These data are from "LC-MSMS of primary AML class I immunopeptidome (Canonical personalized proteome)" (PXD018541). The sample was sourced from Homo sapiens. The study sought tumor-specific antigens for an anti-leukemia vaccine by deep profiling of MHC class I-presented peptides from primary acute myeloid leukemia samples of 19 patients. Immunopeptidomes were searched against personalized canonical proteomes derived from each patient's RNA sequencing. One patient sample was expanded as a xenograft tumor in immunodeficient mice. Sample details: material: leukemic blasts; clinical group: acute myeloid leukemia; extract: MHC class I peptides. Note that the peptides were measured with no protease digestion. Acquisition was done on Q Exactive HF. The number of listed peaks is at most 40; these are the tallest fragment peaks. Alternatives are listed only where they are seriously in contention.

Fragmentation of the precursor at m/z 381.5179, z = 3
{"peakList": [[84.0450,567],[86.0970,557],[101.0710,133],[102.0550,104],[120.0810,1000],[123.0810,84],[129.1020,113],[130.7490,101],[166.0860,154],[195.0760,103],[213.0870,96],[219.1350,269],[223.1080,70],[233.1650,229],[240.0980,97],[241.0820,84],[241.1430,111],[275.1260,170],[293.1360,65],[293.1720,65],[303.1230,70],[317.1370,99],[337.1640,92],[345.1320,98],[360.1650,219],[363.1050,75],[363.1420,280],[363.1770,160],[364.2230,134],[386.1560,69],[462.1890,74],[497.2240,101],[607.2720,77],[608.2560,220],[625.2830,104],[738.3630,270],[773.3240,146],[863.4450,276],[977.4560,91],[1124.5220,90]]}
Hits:
* QEFIQHHGF: 0.99
Molecular formula: C53H71N15O14
Monoisotopic mass: 1141.5305 Da
Precursor error: +1.2 ppm
Intensity explained: 57%
Cleavages seen: 6 of 8
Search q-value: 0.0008
Protein: Lysosomal-trafficking regulator (LYST, Q99698)
Peak assignments:
- 120.08: imm. F
- 84.05: imm. E-H2O
- 86.10: imm. L/I
- 738.36: y6
- 608.26: y5-NH3
- 360.17: y3
- 275.13: HH internal
- 166.09: y1
- 101.07: a1
- 102.06: imm. E
- 625.28: y5
- 497.22: y4
- 240.10: b2-H2O
- 977.46: b8
- 241.08: b2-NH3
- 223.11: y2